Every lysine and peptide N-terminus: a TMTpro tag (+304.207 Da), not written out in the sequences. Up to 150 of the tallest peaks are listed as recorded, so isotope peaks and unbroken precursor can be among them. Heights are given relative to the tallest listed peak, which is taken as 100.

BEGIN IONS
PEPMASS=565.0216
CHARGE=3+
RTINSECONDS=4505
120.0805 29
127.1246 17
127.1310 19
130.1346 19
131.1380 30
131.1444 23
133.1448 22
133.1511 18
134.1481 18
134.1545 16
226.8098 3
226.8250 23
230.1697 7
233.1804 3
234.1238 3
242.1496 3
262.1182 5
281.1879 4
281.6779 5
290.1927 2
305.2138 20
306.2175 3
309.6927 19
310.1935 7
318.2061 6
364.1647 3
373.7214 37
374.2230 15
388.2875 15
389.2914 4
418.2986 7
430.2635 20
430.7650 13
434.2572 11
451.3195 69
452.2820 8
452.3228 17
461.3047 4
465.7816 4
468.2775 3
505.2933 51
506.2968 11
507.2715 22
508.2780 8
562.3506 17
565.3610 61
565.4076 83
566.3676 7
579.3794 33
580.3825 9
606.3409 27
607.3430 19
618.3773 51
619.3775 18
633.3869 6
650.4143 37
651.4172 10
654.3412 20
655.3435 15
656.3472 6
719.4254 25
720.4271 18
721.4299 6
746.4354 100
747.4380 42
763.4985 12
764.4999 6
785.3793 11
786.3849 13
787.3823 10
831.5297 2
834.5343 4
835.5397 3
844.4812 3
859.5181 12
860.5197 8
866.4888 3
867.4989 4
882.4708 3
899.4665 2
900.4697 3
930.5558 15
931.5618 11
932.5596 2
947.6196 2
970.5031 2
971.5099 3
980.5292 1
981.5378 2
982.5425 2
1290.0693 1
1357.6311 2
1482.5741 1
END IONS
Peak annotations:
| m/z | ion |
|---|---|
| 127.12 | reporter |
| 127.13 | reporter |
| 130.13 | reporter |
| 131.14 | reporter |
| 131.14 | reporter |
| 133.14 | reporter |
| 133.15 | reporter |
| 134.15 | reporter |
| 134.15 | reporter |
| 242.15 | internal LQ |
| 281.68 | y2-NH3++ |
| 290.19 | y2++ |
| 305.21 | cleaved tag |
| 306.22 | cleaved tag isotope |
| 434.26 | b1 |
| 451.32 | y1 |
| 452.32 | y1 isotope |
| 505.29 | b2 |
| 506.30 | b2 isotope |
| 562.35 | y2-NH3 |
| 579.38 | y2 |
| 580.38 | y2 isotope |
| 618.38 | b3 |
| 619.38 | b3 isotope |
| 633.39 | y3-NH3 |
| 650.41 | y3 |
| 651.42 | y3 isotope |
| 746.44 | b4 |
| 747.44 | b4 isotope |
| 763.50 | y4 |
| 764.50 | y4 isotope |
| 831.53 | a5 |
| 834.53 | y5 |
| 835.54 | y5 isotope |
| 859.52 | b5 |
| 860.52 | b5 isotope |
| 930.56 | b6 |
| 931.56 | b6 isotope |
| 932.56 | b6 2nd isotope |
| 947.62 | y6 |
Matches:
#1 EALQLALAQK, firm, 99%
Mods: only the fixed ones
Chemical formula: C64[13C]14H135N15[15N]4O21
Monoisotopic mass: 1692.0431 Da
Matched intensity: 55%
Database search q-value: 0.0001
Protein: Haem-binding uptake Tiki superfamily ChaN domain-containing protein (Bd2106, Q6MLA7)
Residues: 471-480
Protein's organism: Bdellovibrio bacteriovorus

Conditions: Taxon: Bdellovibrio bacteriovorus HD100. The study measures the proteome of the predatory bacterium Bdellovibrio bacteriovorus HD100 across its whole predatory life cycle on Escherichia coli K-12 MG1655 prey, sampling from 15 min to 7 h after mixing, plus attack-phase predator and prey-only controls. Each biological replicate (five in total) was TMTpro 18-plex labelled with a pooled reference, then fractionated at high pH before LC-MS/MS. The sample: strain: HD100 and K-12 MG1655; material: cell pellet; genotype: wild type; medium: Ca/HEPES buffer. Digest: trypsin. The spectra were recorded on Orbitrap Fusion Lumos.